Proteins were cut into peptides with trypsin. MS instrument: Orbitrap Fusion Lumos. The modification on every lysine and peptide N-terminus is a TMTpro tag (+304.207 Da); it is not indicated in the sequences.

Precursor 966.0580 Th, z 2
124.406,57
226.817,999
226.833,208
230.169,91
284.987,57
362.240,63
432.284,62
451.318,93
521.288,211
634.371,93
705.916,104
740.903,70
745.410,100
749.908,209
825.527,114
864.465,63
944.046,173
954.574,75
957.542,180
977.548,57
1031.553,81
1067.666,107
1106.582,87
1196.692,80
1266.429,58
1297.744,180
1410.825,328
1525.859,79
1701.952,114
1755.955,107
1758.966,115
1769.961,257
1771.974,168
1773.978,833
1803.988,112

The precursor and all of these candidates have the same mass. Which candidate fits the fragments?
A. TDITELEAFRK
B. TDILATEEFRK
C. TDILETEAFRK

A
How many b and y ions does each candidate match? 15 for A, 8 for B and 12 for C.

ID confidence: almost certain
Fragment assignments:
- 451.318: y1
- 521.288: b2
- 634.371: b3
- 705.916: y9^2+
- 740.903: b10^2+
- 825.527: y4
- 864.465: b5
- 954.574: y5
- 957.542: precursor-17^2+
- 977.548: b6
- 1067.666: y6
- 1106.582: b7
- 1196.692: y7
- 1297.744: y8
- 1410.825: y9
- 1525.859: y10